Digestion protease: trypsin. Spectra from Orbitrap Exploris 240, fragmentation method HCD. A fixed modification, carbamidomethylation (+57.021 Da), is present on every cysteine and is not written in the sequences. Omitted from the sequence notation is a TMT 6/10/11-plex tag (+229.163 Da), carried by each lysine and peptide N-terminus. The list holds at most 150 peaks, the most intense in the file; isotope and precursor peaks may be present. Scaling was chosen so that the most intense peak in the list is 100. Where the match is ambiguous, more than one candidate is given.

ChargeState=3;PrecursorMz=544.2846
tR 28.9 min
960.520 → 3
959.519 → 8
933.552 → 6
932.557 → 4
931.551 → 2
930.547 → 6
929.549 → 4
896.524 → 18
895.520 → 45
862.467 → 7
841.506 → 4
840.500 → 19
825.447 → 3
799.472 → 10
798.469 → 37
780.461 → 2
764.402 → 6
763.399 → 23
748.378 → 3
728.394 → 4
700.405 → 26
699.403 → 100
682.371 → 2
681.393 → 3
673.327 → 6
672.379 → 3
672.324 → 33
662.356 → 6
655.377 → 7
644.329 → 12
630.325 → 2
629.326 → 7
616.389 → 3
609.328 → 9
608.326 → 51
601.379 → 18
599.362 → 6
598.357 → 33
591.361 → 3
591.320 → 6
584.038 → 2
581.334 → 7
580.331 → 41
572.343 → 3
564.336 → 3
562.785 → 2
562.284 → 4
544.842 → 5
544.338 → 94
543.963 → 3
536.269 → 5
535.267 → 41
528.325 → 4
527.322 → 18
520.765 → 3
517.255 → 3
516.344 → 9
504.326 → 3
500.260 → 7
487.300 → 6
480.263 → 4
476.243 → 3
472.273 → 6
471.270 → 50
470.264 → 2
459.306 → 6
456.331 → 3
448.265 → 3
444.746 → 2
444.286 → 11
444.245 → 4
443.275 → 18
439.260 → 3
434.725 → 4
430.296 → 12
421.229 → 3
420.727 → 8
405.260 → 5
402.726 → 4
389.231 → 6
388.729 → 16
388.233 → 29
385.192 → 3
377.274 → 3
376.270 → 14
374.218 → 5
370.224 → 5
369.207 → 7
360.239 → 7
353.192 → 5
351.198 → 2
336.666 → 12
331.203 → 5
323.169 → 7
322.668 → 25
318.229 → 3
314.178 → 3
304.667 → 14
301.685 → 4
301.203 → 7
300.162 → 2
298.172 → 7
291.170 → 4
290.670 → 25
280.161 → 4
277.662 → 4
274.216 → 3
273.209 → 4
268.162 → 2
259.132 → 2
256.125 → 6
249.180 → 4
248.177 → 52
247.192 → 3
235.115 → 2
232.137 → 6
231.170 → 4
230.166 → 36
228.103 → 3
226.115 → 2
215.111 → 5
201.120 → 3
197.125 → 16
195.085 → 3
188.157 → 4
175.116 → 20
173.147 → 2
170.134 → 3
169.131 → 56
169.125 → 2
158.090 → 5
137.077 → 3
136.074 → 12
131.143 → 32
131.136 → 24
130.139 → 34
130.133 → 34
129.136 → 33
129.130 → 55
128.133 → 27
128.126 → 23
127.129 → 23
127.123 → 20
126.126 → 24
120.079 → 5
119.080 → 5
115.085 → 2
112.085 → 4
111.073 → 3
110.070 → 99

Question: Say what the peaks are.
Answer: y1 = 175.12, y2 = 232.14, y3 = 331.20, y4 = 444.29, y5 = 591.32, y6 = 662.36, y7 = 763.40, y8 = 862.47, y9 = 959.52, y9^2+ = 480.26, b1 = 301.20, b2 = 388.23, b3 = 535.27, b4 = 672.32, b4^2+ = 336.67, b5^2+ = 385.19, b6^2+ = 434.73, b8^2+ = 520.77, y1-NH3 = 158.09, y2-NH3 = 215.11, y3-NH3 = 314.18, y5-CH4SO = 527.32, y6-CH4SO = 598.36, y7-CH4SO = 699.40, y8-CH4SO = 798.47, y9-CH4SO = 895.52, y9-CH4SO^2+ = 448.27, b2-H2O = 370.22, b3-CH4SO = 471.27, b3-H2O = 517.26, b4-CH4SO = 608.33, b7-H2O^2+ = 476.24, a1 = 273.21, a2 = 360.24, a4 = 644.33, internal PVT-H2O = 280.16, internal PVT = 298.17, internal PVTA = 369.21, internal PVTAM(+15.99)L = 629.33, immonium H = 110.07, immonium R-NH3 = 112.09, cleaved tag = 230.17, tag reporter = 126.13, tag reporter = 127.12, tag reporter = 127.13, tag reporter = 128.13, tag reporter = 128.13, tag reporter = 129.13, tag reporter = 129.14, tag reporter = 130.13, tag reporter = 130.14, tag reporter = 131.14, tag reporter = 131.14, immonium H isotope = 111.07, cleaved tag isotope = 231.17, b3-CH4SO isotope = 472.27, y5-CH4SO isotope = 528.33, b3 isotope = 536.27, y6-CH4SO isotope = 599.36, b4-CH4SO isotope = 609.33, internal PVTAM(+15.99)L isotope = 630.33, b4 isotope = 673.33, y7-CH4SO isotope = 700.41, y7 isotope = 764.40, y8-CH4SO isotope = 799.47, y9-CH4SO isotope = 896.52, y9 isotope = 960.52

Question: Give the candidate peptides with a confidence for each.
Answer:
1. ASM(+15.99)HPVTAM(+15.99)LVGR | 99%

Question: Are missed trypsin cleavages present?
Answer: No, none.

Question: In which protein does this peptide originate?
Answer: Leukotriene A-4 hydrolase (Lta4h, P24527), residues 594 to 606.

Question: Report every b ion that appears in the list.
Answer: b1, b2, b3, b4, b5, b6 and b8.

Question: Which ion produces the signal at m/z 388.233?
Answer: At m/z 388.233 the ion is b2, which denotes the first 2 residues (AS), charge 1+.